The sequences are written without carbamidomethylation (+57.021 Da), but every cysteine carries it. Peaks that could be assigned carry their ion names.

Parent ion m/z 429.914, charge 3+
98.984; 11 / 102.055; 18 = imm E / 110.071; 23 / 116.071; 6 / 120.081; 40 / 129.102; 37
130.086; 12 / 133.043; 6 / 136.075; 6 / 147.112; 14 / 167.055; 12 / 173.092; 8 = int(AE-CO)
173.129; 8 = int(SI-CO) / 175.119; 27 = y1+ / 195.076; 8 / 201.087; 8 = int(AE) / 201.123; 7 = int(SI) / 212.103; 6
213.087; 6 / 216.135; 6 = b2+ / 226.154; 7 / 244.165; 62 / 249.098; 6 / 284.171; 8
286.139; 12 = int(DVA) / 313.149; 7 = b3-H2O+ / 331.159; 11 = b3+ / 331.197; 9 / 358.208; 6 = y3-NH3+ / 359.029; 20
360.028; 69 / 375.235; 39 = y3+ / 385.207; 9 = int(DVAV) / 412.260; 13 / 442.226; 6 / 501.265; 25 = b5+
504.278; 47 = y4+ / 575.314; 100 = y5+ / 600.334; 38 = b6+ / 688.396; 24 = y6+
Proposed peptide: SKDVAVIAESIR
Match probability: 0.99
Also possible: none close
PTMs: none; Monoisotopic mass: 1286.7194 Da; From protein: Adenosine deaminase 2 (ADA2, Q9NZK5); Position in protein: 295-306; Protein's organism: Homo sapiens

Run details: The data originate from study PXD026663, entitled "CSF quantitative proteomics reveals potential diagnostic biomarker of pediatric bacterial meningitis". The biological material was derived from Homo sapiens. Sample details: material: cerebrospinal fluid. Enzymatic digestion was performed using trypsin. The peptides were measured on Q Exactive. Peaks come from MaxQuant's processed lists, in which most multiply charged fragments are given as 1+.